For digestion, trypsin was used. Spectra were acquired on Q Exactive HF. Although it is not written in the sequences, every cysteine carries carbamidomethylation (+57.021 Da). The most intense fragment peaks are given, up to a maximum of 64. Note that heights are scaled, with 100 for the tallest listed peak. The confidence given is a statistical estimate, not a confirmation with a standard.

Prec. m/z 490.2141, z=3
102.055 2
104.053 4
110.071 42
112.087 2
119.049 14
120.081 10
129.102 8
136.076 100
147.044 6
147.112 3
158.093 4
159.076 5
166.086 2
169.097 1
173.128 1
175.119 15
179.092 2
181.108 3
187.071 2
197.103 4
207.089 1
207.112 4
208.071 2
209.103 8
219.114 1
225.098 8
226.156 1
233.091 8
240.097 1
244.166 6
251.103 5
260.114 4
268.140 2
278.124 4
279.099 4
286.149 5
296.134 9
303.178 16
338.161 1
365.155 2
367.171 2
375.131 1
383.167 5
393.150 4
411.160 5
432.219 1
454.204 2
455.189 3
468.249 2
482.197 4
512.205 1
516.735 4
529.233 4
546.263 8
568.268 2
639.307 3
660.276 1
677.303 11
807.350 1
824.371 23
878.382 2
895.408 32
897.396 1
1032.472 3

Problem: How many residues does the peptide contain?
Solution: 12 amino acid residues.

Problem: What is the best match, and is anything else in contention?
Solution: YDASHAFMNEQR
Certainty: very high
Not ruled out: nothing close

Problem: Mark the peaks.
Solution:
175.12 y1
303.18 y2
432.22 y3
546.26 y4
677.30 y5
824.37 y6
895.41 y7
1032.47 y8
516.74 y8^2+
279.10 b2
158.09 y1-17
286.15 y2-17
529.23 y4-17
660.28 y5-17
807.35 y6-17
878.38 y7-17
251.10 a2
159.08 internal AS
181.11 internal HA-28
187.07 internal DA
197.10 internal SH-28
207.09 internal SH-18
209.10 internal HA
219.11 internal AF
225.10 internal SH
278.12 internal ASH-18
296.13 internal ASH
367.17 internal ASHA
375.13 internal MNE
411.16 internal DASH
102.06 imm. E
104.05 imm. M
110.07 imm. H
112.09 imm. R-17
120.08 imm. F
136.08 imm. Y

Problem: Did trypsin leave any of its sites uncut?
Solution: None were missed.